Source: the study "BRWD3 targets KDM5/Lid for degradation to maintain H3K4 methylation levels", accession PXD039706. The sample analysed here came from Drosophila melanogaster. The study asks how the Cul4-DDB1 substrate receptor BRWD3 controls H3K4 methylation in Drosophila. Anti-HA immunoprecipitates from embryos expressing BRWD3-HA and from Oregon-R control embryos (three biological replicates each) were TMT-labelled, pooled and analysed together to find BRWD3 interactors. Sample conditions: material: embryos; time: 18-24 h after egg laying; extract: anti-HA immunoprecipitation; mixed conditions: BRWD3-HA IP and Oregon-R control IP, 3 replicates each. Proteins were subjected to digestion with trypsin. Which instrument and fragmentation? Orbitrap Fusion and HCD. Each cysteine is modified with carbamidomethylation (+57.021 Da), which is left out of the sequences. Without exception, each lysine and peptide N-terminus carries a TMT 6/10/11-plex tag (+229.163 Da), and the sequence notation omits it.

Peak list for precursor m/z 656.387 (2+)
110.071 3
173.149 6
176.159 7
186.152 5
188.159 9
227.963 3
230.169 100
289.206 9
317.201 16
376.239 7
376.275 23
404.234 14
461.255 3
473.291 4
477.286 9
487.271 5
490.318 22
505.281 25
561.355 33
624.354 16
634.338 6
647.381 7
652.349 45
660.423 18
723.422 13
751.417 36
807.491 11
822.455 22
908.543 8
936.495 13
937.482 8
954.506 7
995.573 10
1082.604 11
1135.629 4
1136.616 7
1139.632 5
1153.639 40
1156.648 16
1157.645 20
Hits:
- SSTFVANK | 99%
Mods: only the fixed ones
Molecular formula: C53[13C]8H100N12[15N]2O17
Explained intensity: 75%
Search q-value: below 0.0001
Labelled peaks: 230.169 (whole tag), 289.206 (a(1)), 317.201 (b(1)), 376.239 (a(2)), 376.275 (y(1)), 404.234 (b(2)), 473.291 (y(2)-NH3), 477.286 (a(3)), 487.271 (b(3)-H2O), 490.318 (y(2)), 505.281 (b(3)), 561.355 (y(3)), 624.354 (a(4)), 634.338 (b(4)-H2O), 647.381 (precursor-H2O²⁺), 652.349 (b(4)), 660.423 (y(4)), 723.422 (a(5)), 751.417 (b(5)), 807.491 (y(5)), 822.455 (b(6)), 908.543 (y(6)), 936.495 (b(7)), 995.573 (y(7))